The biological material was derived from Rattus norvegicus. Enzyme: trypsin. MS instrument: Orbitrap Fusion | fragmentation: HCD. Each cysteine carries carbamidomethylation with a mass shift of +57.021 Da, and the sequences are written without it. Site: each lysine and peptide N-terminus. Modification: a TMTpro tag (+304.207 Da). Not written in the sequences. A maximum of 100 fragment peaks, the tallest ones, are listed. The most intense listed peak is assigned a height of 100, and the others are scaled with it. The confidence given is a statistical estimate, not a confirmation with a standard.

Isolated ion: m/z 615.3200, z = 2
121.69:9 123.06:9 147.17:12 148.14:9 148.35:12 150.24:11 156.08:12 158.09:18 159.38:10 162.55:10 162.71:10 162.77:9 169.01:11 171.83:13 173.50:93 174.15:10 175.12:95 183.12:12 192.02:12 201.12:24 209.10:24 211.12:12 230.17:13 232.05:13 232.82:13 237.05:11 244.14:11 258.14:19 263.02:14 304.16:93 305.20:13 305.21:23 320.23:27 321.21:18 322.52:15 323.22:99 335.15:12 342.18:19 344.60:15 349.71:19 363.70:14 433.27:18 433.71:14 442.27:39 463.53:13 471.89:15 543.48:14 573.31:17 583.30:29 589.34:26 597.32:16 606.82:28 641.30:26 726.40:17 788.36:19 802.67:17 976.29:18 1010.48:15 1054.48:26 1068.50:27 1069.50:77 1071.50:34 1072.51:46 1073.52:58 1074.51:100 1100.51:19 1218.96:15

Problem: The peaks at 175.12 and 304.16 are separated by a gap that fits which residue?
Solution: The gap is 129.04, which matches glutamate (E), residue mass 129.04.

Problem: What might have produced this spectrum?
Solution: HFHAEER
Reliability: fairly high, 90%

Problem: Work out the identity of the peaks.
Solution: y1-NH3 at 158.09, y1 at 175.12, y2 at 304.16, tag ion at 305.21, b1 at 442.27, b2 at 589.34, y5 at 641.30, b3 at 726.40, y6 at 788.36

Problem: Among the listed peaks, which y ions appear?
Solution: y1, y2, y5 and y6.

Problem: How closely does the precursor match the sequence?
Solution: Compared with the calculated m/z (615.3210), the error amounts to -1.6 ppm.